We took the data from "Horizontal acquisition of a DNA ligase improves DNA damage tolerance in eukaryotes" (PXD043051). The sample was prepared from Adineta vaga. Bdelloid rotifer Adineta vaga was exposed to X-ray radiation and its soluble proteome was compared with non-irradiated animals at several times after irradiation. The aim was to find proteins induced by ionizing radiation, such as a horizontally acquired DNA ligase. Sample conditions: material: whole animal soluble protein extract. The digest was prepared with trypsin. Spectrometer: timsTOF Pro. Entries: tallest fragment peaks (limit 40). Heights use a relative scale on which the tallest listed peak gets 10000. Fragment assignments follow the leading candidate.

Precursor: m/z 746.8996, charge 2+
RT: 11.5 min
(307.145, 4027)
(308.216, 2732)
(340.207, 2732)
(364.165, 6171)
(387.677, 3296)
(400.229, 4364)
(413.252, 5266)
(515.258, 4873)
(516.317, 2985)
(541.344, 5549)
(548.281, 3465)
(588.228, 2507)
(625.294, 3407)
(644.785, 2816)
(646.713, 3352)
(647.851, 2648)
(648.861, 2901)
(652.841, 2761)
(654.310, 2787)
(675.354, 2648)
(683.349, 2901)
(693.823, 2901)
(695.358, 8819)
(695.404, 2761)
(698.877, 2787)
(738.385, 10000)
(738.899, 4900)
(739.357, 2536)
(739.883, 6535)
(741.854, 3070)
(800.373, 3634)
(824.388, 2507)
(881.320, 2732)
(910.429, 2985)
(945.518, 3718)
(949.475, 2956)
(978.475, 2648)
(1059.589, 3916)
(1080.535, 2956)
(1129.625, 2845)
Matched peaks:
mz,ion
307.145,y2 +C(+57.02)K
364.165,y3 +G
548.281,y5 +IA
695.358,y6 +F
824.388,y7 +E
1080.535,y9 +KQ
413.252,b3 +K(+57.02)LN
541.344,b4 +K
945.518,b7 +QEF
1129.625,b9 +IA
738.385,prec-NH3++
First choice: K(+57.02)LNKQEFIAGC(+57.02)K
Probability: 0.55
Alternatives: (+57.02)-KLNKQEFIAGC(+57.02)K (prob. 0.05)
Too few site-determining ions to place the modification firmly.
Precursor neutral mass: 1491.785 Da